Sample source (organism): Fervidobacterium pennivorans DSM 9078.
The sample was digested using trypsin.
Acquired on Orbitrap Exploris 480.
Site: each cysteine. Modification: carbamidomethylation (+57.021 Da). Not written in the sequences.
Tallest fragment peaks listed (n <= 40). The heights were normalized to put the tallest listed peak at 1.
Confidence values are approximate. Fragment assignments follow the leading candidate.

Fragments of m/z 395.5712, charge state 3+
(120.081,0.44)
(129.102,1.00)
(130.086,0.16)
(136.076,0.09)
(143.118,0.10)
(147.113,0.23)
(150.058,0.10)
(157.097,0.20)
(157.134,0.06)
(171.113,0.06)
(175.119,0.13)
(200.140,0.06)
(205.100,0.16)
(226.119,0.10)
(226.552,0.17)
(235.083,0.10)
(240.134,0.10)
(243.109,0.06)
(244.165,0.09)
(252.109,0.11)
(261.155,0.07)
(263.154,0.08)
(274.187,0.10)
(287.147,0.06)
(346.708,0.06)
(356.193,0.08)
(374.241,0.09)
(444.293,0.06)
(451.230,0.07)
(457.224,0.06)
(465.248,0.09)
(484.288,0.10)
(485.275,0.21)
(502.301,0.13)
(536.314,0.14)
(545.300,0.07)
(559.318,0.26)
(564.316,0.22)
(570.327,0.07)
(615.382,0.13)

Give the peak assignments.
- y1, 147.113
- y3, 374.241
- y4, 502.301
- y5, 615.382
- y9 2+, 536.314
- b5, 570.327
- y1-H2O, 129.102
- y1-NH3, 130.086
- y4-H2O, 484.288
- y4-NH3, 485.275
- int. LQN, 356.193

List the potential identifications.
1. IKEQALQNIK (confident)

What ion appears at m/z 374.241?
The ion y3 accounts for m/z 374.241: the last 3 residues (NIK), charge 1+.